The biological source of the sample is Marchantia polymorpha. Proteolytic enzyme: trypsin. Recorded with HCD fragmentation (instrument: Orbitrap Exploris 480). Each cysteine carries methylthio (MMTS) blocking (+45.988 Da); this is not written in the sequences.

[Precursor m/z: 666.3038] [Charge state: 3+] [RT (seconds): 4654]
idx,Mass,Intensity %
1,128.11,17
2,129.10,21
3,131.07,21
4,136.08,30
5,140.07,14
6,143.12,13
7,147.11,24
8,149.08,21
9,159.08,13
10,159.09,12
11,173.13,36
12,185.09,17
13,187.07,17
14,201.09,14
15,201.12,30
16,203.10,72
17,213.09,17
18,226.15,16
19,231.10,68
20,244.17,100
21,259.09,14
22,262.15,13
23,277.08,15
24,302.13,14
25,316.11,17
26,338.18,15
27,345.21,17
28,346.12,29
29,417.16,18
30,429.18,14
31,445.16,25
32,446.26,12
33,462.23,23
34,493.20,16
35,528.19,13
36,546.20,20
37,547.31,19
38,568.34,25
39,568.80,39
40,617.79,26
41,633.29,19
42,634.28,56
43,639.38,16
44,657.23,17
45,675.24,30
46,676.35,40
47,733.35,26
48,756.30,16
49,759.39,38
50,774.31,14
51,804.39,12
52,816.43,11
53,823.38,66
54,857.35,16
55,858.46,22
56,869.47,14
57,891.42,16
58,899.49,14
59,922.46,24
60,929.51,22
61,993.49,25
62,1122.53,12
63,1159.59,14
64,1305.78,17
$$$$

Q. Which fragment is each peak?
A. y(1)-H2O at 129.10, y(1) at 147.11, internal DA-CO at 159.08, internal DA at 187.07, internal AE at 201.09, a(2) at 203.10, b(2)-H2O at 213.09, y(2)-H2O at 226.15, b(2) at 231.10, y(2) at 244.17, internal EE at 259.09, internal M(ox)E at 277.08, internal TEA at 302.13, internal EDA at 316.11, y(3) at 345.21, b(3) at 346.12, b(4) at 417.16, internal EDAE at 445.16, y(4) at 446.26, b(5)-H2O at 528.19, b(5) at 546.20, y(5) at 547.31, b(6)-H2O at 657.23, b(6) at 675.24, y(6) at 676.35, b(7)-H2O at 756.30, y(7)-CH4SO at 759.39, b(7) at 774.31, y(7) at 823.38, b(8)-H2O at 857.35, y(8)-CH4SO at 858.46, y(8) at 922.46, y(9) at 993.49, y(10) at 1122.53, y(11)-CH4SO at 1159.59

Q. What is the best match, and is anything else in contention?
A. TEDAEEVTEAVM(ox)ETTTPK, 0.90
Looks chimeric with: VTPEEHPILLTEAPLNPK, 3+, precursor 666.70. Ions: b(2) at 201.12, y(5) at 568.34, y(6) at 639.38, y(8) at 869.47, y(12) at 1305.78